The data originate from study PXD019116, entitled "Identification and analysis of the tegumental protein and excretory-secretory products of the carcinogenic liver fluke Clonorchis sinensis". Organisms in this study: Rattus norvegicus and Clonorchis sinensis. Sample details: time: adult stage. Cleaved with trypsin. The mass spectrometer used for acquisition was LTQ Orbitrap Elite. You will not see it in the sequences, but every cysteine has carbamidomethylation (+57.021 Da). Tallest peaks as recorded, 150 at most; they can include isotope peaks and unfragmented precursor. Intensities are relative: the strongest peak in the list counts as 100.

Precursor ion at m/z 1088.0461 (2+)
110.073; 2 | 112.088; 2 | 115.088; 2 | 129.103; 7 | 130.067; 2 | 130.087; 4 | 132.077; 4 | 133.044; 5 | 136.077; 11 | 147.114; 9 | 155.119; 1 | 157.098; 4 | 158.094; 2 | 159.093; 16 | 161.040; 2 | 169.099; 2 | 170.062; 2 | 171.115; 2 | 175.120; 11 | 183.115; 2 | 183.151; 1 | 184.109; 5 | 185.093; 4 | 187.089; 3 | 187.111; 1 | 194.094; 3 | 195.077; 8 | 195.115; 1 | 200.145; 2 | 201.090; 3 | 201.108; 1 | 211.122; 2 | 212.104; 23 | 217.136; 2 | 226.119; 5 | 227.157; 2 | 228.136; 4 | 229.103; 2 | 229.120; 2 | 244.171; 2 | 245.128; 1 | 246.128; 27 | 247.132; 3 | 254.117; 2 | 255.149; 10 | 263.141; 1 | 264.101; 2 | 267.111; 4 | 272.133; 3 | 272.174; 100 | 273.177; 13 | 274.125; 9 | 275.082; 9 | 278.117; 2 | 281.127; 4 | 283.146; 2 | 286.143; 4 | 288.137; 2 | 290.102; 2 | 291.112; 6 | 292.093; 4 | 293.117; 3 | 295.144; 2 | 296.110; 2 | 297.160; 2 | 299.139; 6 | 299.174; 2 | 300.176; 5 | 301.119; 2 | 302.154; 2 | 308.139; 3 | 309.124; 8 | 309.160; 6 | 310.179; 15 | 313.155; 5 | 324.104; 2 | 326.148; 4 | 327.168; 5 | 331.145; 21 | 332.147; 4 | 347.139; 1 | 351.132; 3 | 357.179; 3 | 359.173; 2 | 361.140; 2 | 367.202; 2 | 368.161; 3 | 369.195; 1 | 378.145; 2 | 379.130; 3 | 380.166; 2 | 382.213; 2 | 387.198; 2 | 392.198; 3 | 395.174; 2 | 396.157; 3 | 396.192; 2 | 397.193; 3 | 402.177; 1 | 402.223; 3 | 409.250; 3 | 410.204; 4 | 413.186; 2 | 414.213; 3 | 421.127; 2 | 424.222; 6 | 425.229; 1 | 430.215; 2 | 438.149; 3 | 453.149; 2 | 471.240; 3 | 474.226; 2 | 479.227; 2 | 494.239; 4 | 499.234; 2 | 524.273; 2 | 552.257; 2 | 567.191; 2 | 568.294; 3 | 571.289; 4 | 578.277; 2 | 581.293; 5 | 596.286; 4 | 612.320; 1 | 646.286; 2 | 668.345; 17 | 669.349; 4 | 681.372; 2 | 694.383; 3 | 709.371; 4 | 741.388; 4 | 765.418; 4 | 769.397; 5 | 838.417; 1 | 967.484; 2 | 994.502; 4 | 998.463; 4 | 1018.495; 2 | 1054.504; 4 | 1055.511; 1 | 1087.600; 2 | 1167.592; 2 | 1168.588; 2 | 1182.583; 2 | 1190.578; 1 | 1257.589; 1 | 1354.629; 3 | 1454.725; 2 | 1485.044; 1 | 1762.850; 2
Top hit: NPNSPPNTWISSDALGDVYK
Confidence: firm, 99%
Modifications: none | Formula: C96H143N25O33 | Calculated mass: 2174.0280 Da | Order not fixed by the main ion series: N1-P2, P5-N7, T8-W9, S12-D13
Ions assigned: y1-H2O+ = 129.103 | y1-NH3+ = 130.087 | Imm-Y = 136.077 | y1+ = 147.114 | Imm-W = 159.093 | a2+ = 184.109 | b2-H2O+ = 194.094 | b2-NH3+ = 195.077 | b2+ = 212.104 | internal PNS-H2O = 281.127 | internal LGD = 286.143 | internal SSD = 290.102 | internal PNT-H2O = 295.144 | internal PNS = 299.139 | b3-H2O+ = 308.139 | b3-NH3+ = 309.124 | internal PPN = 309.160 | y2+ = 310.179 | internal PNT = 313.155 | b3+ = 326.148 | internal DALG = 357.179 | internal SSDA = 361.140 | b4-H2O+ = 395.174 | b4-NH3+ = 396.157 | internal PNSP = 396.192 | internal NTW = 402.177 | y3+ = 409.250 | internal PPNT = 410.204 | b4+ = 413.186 | internal PNTW = 499.234 | y4+ = 524.273 | y5+ = 581.293 | internal PPNTW = 596.286 | internal PNTWI = 612.320 | y12-H2O++ = 668.345 | y6+ = 694.383 | internal PPNTWI = 709.371 | y7+ = 765.418 | y9+ = 967.484 | y10+ = 1054.504 | y10+ iso1 = 1055.511 | y11+ = 1167.592 | y11+ iso1 = 1168.588 | b11-H2O+ = 1190.578 | y13+ = 1454.725 | y16+ = 1762.850